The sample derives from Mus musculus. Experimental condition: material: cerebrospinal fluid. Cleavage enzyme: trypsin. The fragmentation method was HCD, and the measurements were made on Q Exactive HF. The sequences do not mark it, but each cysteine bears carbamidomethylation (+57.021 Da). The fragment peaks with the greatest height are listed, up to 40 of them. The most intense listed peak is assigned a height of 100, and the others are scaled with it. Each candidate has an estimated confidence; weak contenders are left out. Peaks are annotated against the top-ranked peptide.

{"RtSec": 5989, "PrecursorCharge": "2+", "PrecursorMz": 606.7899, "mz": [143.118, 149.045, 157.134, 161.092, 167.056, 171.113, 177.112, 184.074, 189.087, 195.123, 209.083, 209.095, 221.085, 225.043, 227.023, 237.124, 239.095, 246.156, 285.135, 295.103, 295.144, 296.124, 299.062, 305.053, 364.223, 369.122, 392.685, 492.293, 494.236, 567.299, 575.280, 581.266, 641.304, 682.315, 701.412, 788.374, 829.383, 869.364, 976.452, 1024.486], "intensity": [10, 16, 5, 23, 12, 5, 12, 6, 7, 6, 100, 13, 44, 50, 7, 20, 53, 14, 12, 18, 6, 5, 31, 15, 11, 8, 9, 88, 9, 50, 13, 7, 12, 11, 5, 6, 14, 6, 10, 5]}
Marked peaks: 237.124 [y2], 1024.486 [y8], 189.087 [b2], 682.315 [b6], 829.383 [b7], 976.452 [b8], 161.092 [a2]
Putative IDs:
1. TSDQIHFFFA: leaning, 70%